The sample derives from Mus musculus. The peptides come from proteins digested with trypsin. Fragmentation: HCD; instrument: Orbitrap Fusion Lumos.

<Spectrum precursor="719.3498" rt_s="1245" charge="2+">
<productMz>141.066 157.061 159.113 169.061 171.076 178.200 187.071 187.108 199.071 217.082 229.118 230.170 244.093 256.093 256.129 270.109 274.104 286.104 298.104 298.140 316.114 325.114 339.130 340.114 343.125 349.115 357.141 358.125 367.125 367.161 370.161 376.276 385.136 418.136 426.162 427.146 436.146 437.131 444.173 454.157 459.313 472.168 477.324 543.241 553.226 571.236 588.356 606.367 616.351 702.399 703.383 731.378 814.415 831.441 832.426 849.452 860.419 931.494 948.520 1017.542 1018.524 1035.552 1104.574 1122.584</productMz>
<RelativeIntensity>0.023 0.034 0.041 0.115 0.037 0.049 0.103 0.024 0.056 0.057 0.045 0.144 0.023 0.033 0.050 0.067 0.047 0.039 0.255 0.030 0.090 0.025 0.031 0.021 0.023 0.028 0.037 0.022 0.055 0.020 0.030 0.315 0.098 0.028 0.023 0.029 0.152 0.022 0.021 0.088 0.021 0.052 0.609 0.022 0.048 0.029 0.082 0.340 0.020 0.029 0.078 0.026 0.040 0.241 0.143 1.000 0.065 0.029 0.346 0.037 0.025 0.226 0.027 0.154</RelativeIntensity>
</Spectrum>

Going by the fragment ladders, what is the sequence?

Precursor m/z 719.3498 at 2+ works out to 1436.685 Da neutral mass.

y fragments, read from the C-terminus, starting with one water and one proton (19.018):
y1 376.276: +357.258 = K(+229.16)
y2 477.324: +101.048 = T
y3 606.367: +129.043 = E
y5 849.452: +243.085 = a gap, perhaps D + Q, or E + N, or G + W
y6 948.520: +99.068 = V
y7 1035.552: +87.032 = S
y8 1122.584: +87.032 = S
What is left from the last y ion to MH+: 315.11 = a gap, perhaps E + W

b series read N-terminus first; origin at a proton (1.007):
b? 187.071: +186.064 = a gap, perhaps W, or A + D, or E + G
b? 316.114: +129.043 = E

The steps fix <186.064>ESSV<243.085>ETK[+229.1629], where a mass stands for residues that they leave open.

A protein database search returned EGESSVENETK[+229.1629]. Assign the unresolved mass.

Gap 186.064 -> EG (186.064)
Gap 243.085 -> EN (243.086)
Peptide mass: 1436.683 Da (calculated).

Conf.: 99%
Fragment annotation: y5 (849.452), y2 (477.324), y6 (948.520), y3 (606.367), y1 (376.276), b3-H2O (298.104), y5-H2O (831.441), y7 (1035.552), y8 (1122.584), tag ion (230.170), y5-NH3 (832.426), b2-H2O (169.061), b2 (187.071), b4-H2O (385.136), b3 (316.114), y3-H2O (588.356), y4-NH3 (703.383), internal-ES (217.082), internal-ES-H2O (199.071), b5-H2O (472.168), internal-GES (274.104), internal-VE (229.118), internal-SV-CO (159.113), y7-H2O (1017.542), internal-GES-H2O (256.093), y6-NH3 (931.494), b6-H2O (571.236), y4-H2O (702.399), y8-H2O (1104.574), y7-NH3 (1018.524), internal-SV (187.108), internal-EN (244.093), y2-H2O (459.313)